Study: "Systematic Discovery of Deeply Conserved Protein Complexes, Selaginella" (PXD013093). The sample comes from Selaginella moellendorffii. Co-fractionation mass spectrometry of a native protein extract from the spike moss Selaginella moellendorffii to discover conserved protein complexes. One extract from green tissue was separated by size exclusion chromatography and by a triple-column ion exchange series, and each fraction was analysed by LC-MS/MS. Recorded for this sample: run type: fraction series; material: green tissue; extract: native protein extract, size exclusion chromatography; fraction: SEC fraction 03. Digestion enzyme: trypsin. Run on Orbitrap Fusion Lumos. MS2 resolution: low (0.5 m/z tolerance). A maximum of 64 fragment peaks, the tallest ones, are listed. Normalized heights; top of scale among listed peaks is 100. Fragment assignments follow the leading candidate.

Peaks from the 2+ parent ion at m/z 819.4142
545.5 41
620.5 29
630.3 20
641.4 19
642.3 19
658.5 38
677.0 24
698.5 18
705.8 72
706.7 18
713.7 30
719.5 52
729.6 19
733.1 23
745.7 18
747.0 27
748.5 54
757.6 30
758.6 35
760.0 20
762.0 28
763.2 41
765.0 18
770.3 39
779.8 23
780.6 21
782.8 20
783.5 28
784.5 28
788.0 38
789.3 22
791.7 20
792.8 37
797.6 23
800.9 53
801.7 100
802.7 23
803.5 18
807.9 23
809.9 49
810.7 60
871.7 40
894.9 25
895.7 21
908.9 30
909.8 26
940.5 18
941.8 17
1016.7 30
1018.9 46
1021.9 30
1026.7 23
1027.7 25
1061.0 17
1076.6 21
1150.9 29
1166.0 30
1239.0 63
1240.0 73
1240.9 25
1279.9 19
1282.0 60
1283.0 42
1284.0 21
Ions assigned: y5 at 545.5, y6 at 658.5, y7 at 757.6, y8 at 871.7, y9 at 1018.9, y13 2+ at 748.5, b10-NH3 at 1076.6, prec-H2O 2+ at 810.7
Interpretation: AASENM(ox)FNVLGDILK [almost certain]
Modifications: oxidation on M6
Calculated monoisotopic mass: 1636.8131 Da
Backbone bonds with an ion: 6 of 14
Residues whose order the peaks leave open: S3-M6, G11-K15